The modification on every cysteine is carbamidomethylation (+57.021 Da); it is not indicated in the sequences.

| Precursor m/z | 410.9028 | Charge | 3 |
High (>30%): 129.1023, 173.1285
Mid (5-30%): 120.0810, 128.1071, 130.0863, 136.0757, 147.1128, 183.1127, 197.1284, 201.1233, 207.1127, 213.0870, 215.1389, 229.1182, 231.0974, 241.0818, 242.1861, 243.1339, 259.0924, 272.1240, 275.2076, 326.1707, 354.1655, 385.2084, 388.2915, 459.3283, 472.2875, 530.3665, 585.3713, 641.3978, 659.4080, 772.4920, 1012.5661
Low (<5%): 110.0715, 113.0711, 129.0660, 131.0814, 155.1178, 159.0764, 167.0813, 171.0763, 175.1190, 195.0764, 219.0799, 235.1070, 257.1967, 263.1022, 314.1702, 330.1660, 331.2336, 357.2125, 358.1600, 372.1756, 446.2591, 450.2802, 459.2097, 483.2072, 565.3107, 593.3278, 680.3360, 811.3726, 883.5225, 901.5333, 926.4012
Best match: TVEEIEAALKK
Match probability: 99%
Chemical formula: C54H95N13O19 | Calculated mass: 1229.6867 Da | Error: -0.1 ppm | Intensity explained: 74% | From protein: 2-hydroxyacyl-CoA lyase (LOC118271809, A0A9R0ELX8) | Observed mass: 1229.687 Da
Fragment matches:
  129.10 y1-H2O
  130.09 y1-NH3
  147.11 y1
  173.13 a2
  183.11 b2-H2O
  201.12 b2
  215.14 EI-CO internal
  229.12 VE internal
  231.10 EE-CO internal
  241.08 EE-H2O internal
  242.19 LK internal
  243.13 EI internal
  257.20 y2-H2O
  259.09 EE internal
  272.12 EAA internal
  275.21 y2
  314.17 IEA internal
  330.17 b3
  354.17 EEI-H2O internal
  358.16 VEE internal
  372.18 EEI internal
  385.21 IEAA internal
  388.29 y3
  459.21 b4
  459.33 y4
  530.37 y5
  641.40 y6-H2O
  659.41 y6
  772.49 y7
  883.52 y8-H2O
  901.53 y8
  1012.57 y9-H2O

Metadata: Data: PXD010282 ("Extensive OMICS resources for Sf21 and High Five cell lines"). Species in the dataset: Spodoptera frugiperda and Trichoplusia ni. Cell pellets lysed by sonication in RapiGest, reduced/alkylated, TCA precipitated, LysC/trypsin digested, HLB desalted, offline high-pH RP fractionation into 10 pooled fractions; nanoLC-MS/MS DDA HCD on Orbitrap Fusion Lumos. Experimental condition: strain: Sf21; material: cells; extract: tryptic peptides, high pH reversed-phase prefractionated; method: MaxQuant Andromeda peak list, HCD FTMS. Cleavage enzyme: trypsin. Where isotope peaks gave a fragment's charge, it was converted to its singly charged m/z.